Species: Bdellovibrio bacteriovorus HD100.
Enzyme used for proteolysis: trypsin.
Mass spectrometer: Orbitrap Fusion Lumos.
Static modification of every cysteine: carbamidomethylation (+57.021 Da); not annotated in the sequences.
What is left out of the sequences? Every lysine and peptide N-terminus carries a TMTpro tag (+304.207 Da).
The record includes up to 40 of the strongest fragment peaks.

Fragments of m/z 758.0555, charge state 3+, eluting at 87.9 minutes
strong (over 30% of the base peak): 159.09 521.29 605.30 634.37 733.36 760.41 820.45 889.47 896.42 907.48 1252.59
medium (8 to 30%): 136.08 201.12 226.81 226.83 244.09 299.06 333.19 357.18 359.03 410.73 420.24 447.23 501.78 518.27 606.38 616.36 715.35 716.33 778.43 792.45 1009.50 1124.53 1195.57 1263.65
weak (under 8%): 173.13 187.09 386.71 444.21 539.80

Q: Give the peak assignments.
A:
* 333.19 = y3 +TGR
* 447.23 = y4 +N
* 518.27 = y5 +A
* 605.30 = y6 +S
* 733.36 = y7 +Q
* 896.42 = y8 +Y
* 1009.50 = y9 +L
* 1124.53 = y10 +D
* 1195.57 = y11 +A
* 1252.59 = y12 +G
* 420.24 = b1 +D
* 521.29 = b2 +T
* 634.37 = b3 +L
* 820.45 = b4 +W
* 907.48 = b5 +S
* 1263.65 = b9
* 715.35 = y7-H2O
* 716.33 = y7-NH3
* 616.36 = b3-H2O
* 889.47 = b5-H2O
* 606.38 = a3
* 792.45 = a4
* 173.13 = int(SL-CO)
* 201.12 = int(SL)
* 244.09 = int(GAD)
* 357.18 = int(LGAD)
* 136.08 = imm(Y)
* 159.09 = imm(W)

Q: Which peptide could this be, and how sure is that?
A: DTLWSLGADLYQSANTGR
Estimated confidence: 99%

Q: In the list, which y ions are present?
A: y3, y4, y5, y6, y7, y8, y9, y10, y11 and y12.

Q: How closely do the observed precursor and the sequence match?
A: The m/z calculates to 758.0558, so the error is -0.4 ppm.